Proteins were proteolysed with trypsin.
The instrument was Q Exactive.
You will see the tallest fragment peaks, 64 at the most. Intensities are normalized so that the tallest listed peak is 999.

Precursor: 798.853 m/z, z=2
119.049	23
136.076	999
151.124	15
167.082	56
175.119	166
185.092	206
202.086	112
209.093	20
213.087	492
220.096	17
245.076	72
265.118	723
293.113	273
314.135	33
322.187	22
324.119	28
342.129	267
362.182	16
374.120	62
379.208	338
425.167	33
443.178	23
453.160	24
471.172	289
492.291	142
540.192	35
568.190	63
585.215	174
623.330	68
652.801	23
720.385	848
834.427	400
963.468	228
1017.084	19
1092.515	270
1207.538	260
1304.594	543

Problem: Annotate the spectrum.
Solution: 175.119: y1, 322.187: y2, 379.208: y3, 492.291: y4, 623.330: y5, 720.385: y6, 834.427: y7, 963.468: y8, 1092.515: y9, 1207.538: y10, 1304.594: y11, 652.801: y11++, 293.113: b2, 362.182: y3-NH3, 265.118: a2, 185.092: PD-CO internal, 213.087: PD internal, 245.076: DE internal, 324.119: EPD-H2O internal, 342.129: EPD internal, 374.120: DEE internal, 471.172: EPDE internal, 585.215: PDEEN internal, 136.076: Y immonium

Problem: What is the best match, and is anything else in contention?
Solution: YEPDEENPMLGFR - 0.99

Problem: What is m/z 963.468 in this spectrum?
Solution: The signal at m/z 963.468 corresponds to y8, namely the last 8 residues (ENPMLGFR), charge 1+.

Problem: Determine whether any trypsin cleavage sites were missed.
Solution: No missed cleavages.